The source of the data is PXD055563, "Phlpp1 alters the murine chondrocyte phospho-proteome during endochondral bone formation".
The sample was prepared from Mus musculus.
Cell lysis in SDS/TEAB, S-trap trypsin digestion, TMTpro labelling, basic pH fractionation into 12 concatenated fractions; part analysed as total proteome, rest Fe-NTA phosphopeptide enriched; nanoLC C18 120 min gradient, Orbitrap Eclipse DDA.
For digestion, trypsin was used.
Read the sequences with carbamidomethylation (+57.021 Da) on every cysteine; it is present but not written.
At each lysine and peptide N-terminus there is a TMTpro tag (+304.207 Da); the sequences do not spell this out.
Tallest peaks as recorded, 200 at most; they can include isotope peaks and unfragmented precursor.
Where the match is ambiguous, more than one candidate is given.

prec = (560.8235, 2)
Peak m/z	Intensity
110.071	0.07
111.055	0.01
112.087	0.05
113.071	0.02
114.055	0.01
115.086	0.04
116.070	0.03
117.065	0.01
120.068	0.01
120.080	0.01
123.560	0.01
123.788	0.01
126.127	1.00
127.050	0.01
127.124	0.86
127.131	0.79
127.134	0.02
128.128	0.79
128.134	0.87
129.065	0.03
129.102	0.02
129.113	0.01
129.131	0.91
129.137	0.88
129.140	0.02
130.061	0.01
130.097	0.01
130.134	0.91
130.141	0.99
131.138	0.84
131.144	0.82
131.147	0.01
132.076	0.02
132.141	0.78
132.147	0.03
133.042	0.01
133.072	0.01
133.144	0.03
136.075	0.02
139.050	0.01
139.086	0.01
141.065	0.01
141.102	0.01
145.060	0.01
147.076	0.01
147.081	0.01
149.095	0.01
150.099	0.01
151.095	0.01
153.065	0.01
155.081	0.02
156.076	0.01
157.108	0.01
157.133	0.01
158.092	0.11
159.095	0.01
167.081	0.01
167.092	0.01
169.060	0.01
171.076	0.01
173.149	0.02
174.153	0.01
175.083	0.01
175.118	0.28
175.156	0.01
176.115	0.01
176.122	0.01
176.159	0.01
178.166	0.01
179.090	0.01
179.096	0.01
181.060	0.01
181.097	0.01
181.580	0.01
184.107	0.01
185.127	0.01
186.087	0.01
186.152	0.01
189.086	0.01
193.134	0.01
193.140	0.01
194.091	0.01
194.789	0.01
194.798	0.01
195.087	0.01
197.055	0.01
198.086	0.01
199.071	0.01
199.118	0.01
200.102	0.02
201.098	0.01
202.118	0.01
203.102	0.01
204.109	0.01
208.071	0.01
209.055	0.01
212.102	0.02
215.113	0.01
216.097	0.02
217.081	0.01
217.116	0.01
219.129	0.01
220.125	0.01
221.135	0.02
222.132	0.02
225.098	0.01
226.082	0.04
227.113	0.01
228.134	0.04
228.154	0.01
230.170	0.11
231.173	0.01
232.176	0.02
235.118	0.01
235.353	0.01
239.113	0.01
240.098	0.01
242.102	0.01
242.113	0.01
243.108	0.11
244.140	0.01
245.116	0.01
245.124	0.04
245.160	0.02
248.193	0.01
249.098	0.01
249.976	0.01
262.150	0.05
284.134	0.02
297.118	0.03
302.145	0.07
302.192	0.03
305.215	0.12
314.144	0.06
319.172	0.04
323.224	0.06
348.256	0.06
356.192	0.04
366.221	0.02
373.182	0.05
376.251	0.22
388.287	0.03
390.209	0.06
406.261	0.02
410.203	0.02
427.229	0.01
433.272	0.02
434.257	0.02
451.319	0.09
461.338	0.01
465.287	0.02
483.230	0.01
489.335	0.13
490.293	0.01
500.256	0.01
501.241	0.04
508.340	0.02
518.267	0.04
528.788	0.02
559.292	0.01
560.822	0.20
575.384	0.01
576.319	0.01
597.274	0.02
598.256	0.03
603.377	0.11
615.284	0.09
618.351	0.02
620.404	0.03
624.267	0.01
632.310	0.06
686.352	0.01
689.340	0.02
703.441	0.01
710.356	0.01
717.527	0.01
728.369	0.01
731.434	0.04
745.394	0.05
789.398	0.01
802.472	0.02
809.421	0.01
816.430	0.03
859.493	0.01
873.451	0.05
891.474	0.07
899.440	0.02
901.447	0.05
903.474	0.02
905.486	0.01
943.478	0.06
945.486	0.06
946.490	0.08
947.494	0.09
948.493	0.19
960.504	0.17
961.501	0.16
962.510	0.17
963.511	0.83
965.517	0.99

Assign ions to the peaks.
reporter at 126.13, reporter at 130.14, reporter at 130.13, reporter at 129.13, reporter at 129.14, reporter at 128.13, reporter at 127.12, reporter at 131.14, reporter at 131.14, reporter at 127.13, reporter at 128.13, reporter at 132.14, y1+ at 175.12, b1+ at 376.25, precursor++ at 560.82, b2+ at 489.34, cleaved tag at 305.22, b3+ at 603.38, y1-NH3+ at 158.09, y6-NH3+ at 615.28, y3-NH3+ at 302.15, y4+ at 390.21, y6+ at 632.31, NQA internal at 314.14, a1+ at 348.26, y4-NH3+ at 373.18, y2+ at 262.15, y7+ at 745.39, imm(R-NH3) at 112.09, INQ internal at 356.19, y2-NH3+ at 245.12, b4+ at 731.43, y5+ at 518.27, y3+ at 319.17, y5-NH3+ at 501.24, reporter at 133.14, reporter at 132.15, AGS internal at 216.10, reporter at 129.14, reporter at 127.13, b5+ at 802.47, reporter at 131.15, a4+ at 703.44, INQA internal at 427.23, y5-H2O+ at 500.26, a2+ at 461.34, y7-NH3+ at 728.37, a3+ at 575.38, b6+ at 859.49, y2-H2O+ at 244.14, AGS-H2O internal at 198.09, imm(R) at 129.11, y1-H2O+ at 157.11, y1+ 13C at 176.12, y1-NH3+ 13C at 159.10

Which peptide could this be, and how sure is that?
{"AINQAGSR": "99%"}

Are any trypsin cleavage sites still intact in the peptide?
None were missed.

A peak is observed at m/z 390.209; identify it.
m/z 390.209: y4+, the last 4 residues (AGSR), charge 1+.

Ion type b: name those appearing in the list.
b1, b2, b3, b4, b5 and b6.